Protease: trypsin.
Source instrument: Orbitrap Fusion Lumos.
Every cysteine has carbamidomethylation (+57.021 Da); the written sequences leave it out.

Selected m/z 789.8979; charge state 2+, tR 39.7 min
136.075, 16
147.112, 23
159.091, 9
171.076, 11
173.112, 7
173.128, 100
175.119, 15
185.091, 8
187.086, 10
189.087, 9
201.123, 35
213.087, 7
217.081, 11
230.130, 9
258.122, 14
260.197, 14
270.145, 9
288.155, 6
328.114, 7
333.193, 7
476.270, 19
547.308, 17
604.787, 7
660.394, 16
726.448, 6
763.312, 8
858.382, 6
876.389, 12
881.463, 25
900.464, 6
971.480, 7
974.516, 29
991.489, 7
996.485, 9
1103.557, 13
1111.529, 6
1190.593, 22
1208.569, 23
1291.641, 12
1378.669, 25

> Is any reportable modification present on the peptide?
Negative.

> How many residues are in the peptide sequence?
Residues: 15.

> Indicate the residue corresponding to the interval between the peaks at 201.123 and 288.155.
The difference is 87.032, which corresponds to serine (S), residue mass 87.032.

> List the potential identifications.
TVSTSEGQELASELK [99%]

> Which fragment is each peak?
147.112 (y1); 171.076 (internal ST-H2O); 173.128 (a2); 189.087 (internal ST); 201.123 (b2); 217.081 (internal SE); 260.197 (y2); 270.145 (b3-H2O); 288.155 (b3); 476.270 (y4); 547.308 (y5); 660.394 (y6); 900.464 (y8-NH3); 974.516 (y9); 1103.557 (y10); 1190.593 (y11); 1291.641 (y12); 1378.669 (y13)